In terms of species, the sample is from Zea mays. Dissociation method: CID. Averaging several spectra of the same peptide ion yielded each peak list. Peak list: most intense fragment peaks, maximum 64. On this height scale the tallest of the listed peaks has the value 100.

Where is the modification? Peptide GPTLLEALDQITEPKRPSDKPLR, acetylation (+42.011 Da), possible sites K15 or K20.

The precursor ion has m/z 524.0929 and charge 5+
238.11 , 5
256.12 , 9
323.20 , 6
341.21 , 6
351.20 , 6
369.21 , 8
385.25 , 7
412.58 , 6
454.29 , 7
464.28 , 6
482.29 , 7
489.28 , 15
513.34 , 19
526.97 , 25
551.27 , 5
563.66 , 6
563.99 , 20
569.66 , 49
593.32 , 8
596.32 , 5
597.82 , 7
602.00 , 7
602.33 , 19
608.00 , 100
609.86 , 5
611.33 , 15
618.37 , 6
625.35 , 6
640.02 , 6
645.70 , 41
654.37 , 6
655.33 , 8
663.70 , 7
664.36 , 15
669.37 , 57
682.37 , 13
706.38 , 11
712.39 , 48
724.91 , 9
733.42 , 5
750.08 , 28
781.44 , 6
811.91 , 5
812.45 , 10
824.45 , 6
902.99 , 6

Putting the modification on K15 matches y4 at 513.34, b16^3 at 602.33 and y7 at 812.45; putting it on K20 does not. Site: K15. Peptide: GPTLLEALDQITEPK(ac)RPSDKPLR.

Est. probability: 0.98
Matched peaks: 238.11 is b3-18; 256.12 is b3; 351.20 is b4-18; 369.21 is b4; 385.25 is y3; 412.58 is y10^3; 464.28 is b5-18; 482.29 is b5; 489.28 is y12^3; 513.34 is y4; 526.97 is y13^3; 569.66 is y14^3; 593.32 is b6-18; 602.33 is b16^3; 608.00 is y15^3; 609.86 is y10-17^2; 611.33 is b6; 618.37 is y10^2; 645.70 is y16^3; 663.70 is b18^3; 664.36 is b7-18; 669.37 is y17^3; 682.37 is b7; 712.39 is y18^3; 724.91 is y12-17^2; 733.42 is y12^2; 750.08 is y19^3; 781.44 is y13-17^2; 812.45 is y7; 902.99 is b16^2